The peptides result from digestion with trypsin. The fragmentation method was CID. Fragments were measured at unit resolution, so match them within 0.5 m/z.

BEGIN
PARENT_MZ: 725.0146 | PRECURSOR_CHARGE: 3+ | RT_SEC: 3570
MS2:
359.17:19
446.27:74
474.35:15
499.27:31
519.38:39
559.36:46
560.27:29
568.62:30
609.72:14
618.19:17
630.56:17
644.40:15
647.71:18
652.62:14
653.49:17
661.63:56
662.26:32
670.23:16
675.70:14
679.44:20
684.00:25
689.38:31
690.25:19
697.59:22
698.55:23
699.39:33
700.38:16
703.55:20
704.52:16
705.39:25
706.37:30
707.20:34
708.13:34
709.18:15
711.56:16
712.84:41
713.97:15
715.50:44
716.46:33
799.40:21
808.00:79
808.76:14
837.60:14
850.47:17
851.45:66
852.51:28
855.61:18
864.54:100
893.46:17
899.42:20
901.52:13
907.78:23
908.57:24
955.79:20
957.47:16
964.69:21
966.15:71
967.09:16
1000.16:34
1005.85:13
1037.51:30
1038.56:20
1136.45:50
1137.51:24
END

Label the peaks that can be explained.
359.17 is y3 +LAR, 446.27 is y4 +S, 559.36 is y5 +L, 851.45 is y7 +EY, 1037.51 is y8 +W, 519.38 is y8(2+), 837.60 is y16(2+), 901.52 is y17(2+) +Q, 966.15 is y18(2+) +E, 1136.45 is b12, 661.63 is b13(2+) +W, 808.00 is b15(2+) +EY, 864.54 is b16(2+) +L, 964.69 is b18(2+) +SL, 1000.16 is b19(2+) +A, 705.39 is y6-17, 852.51 is y7 isotope, 1038.56 is y8 isotope, 1137.51 is b12 isotope

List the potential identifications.
LEEQAEHGGGGAWEYLSLAR
ID confidence: confident

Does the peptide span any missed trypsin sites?
Zero.